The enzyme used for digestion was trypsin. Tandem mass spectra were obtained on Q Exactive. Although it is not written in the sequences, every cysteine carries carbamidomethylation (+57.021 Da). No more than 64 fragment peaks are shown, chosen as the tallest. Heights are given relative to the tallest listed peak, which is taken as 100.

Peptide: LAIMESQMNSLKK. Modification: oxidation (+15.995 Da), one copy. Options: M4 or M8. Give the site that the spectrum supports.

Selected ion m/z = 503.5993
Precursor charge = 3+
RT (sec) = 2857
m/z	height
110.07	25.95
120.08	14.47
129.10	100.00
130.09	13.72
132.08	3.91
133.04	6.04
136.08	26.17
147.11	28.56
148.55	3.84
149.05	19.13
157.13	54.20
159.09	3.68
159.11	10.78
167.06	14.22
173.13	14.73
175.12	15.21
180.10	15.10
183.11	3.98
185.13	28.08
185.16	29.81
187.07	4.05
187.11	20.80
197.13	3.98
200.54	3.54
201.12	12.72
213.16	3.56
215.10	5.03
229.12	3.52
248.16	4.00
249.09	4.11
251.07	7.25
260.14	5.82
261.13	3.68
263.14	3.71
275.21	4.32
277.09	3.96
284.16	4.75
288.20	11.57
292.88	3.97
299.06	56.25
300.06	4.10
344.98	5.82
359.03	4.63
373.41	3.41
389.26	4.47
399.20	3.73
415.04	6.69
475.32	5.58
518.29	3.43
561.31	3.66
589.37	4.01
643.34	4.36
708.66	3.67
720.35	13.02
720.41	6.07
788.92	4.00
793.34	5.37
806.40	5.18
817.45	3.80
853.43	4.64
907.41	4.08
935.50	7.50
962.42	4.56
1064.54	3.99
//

Site = M4; peptide = LAIM[+15.9949]ESQMNSLKK. A fit to y(6) at 720.41, y(8) at 935.50 and y(9) at 1064.54 is obtained with M4 and not with M8.

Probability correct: 99%
Matched peaks: y(1)-H2O = 129.10, a(2) = 157.13, y(1) = 147.11, b(2) = 185.13, y(1)-NH3 = 130.09, y(8) = 935.50, y(6) = 720.41, y(4) = 475.32, y(2) = 275.21, y(5) = 589.37, y(9) = 1064.54